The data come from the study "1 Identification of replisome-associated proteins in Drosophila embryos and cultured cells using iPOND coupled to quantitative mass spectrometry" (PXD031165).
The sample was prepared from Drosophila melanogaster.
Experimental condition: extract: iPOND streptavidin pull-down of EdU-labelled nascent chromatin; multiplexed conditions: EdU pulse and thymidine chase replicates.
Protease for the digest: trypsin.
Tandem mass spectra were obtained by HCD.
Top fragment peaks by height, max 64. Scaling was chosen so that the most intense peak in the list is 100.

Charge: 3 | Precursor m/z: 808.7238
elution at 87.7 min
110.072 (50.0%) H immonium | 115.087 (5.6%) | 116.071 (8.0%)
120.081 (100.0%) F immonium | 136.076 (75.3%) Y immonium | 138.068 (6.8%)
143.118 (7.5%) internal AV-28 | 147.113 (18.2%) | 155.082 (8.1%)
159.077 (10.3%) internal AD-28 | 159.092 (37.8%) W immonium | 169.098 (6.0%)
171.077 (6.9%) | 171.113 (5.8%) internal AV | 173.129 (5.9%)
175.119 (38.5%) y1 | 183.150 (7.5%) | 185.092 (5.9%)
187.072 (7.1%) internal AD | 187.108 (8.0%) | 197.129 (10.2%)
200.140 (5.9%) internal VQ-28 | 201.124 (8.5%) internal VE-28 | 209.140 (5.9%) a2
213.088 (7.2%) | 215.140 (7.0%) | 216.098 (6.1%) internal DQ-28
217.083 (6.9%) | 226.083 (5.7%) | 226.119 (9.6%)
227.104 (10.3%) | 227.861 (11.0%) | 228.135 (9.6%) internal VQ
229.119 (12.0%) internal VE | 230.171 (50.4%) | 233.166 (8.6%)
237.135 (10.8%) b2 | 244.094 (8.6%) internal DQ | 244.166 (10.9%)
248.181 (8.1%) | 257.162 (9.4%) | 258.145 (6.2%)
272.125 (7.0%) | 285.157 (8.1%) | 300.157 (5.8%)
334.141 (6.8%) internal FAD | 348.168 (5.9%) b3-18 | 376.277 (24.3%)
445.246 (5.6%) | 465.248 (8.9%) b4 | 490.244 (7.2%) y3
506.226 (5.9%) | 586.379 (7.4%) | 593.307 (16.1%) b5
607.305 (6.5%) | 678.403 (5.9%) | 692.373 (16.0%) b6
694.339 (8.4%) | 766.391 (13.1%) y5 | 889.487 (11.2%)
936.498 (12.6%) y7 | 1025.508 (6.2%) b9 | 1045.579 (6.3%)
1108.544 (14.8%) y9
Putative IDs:
* HVEVQVFADQYGDAVYLWER (0.99)
Modified residues: none
Elemental formula: C112H158N28O33
Calculated mass: 2423.1546 Da
Mass error: -2.1 ppm
Matched intensity: 59%
Backbone bonds with an ion: 10 of 19
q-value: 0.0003
Source protein: GM14617p (Mccc1, Q9V9T5)
Stretches of unproven order: H1-V2, E3-V4, F7-D9, Q10-Y11, G12-D13, A14-V15, Y16-L17, W18-E19